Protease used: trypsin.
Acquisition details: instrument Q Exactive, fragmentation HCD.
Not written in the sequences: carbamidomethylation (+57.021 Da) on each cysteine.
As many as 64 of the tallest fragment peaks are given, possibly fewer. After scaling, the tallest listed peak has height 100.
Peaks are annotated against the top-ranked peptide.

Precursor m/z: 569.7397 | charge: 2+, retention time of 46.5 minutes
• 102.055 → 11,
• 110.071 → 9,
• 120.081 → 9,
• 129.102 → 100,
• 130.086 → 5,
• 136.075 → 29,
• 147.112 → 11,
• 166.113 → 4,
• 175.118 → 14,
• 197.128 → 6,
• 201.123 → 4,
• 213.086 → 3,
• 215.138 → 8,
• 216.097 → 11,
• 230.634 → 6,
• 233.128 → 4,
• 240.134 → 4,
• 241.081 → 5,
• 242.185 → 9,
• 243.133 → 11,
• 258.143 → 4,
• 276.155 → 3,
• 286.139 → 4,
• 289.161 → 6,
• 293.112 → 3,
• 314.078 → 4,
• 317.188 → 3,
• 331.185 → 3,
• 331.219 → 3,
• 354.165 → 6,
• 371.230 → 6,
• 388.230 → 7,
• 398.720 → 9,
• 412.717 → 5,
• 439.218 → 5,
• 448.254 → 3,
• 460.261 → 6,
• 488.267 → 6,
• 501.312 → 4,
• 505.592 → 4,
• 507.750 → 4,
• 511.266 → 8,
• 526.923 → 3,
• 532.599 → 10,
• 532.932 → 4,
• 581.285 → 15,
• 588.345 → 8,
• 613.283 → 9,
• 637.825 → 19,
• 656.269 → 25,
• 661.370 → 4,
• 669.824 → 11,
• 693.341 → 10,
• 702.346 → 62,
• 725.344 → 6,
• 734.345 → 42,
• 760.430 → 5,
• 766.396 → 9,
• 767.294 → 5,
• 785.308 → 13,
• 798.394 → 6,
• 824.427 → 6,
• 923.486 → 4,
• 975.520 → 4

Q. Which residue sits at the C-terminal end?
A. That is lysine (K).

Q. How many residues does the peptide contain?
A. Residue count: 9.

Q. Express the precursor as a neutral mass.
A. The expression (m/z − 1.00728) × 2 evaluates to 1137.465 Da.

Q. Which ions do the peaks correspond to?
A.
  102.055 imm(E)
  129.102 y1-H2O
  130.086 y1-NH3
  136.075 imm(Y)
  147.112 y1
  213.086 a2
  241.081 b2
  258.143 y2-H2O
  276.155 y2
  354.165 b3
  439.218 y3
  656.269 y5
  767.294 y6-H2O
  785.308 y6

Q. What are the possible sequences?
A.
- [Gln->pyro-Glu]-QELEGCYEK, probability 99%

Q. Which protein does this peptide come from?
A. Angiomotin (AMOT, Q4VCS5), residues 450 to 458.